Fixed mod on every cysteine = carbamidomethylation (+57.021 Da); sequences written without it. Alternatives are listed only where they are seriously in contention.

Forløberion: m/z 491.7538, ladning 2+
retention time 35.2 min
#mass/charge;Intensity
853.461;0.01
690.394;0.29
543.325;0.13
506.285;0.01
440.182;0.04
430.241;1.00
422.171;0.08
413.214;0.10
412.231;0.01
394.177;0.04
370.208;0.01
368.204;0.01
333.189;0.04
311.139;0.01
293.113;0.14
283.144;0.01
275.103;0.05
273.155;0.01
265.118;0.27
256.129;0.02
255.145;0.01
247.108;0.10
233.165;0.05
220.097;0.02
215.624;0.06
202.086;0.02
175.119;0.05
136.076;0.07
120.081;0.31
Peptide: EYFIPGTR
Certainty: 0.99
Other candidates: n/a
Chemical formula: C46H67N11O13
Mass error: +1.1 ppm
Taxon: Homo sapiens
Residues the ladder does not order: G6-T7
Assigned peaks:
imm F: 120.081
imm Y: 136.076
y1: 175.119
y4^2: 215.624
internal PGT: 256.129
a2: 265.118
b2-H2O: 275.103
internal YF-CO: 283.144
b2: 293.113
internal YF: 311.139
y3: 333.189
y4-H2O: 412.231
y4-NH3: 413.214
b3-H2O: 422.171
y4: 430.241
b3: 440.182
y5: 543.325
y6: 690.394
y7: 853.461

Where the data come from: organism=Homo sapiens. Proteins were proteolysed with trypsin. Fragmentation | HCD.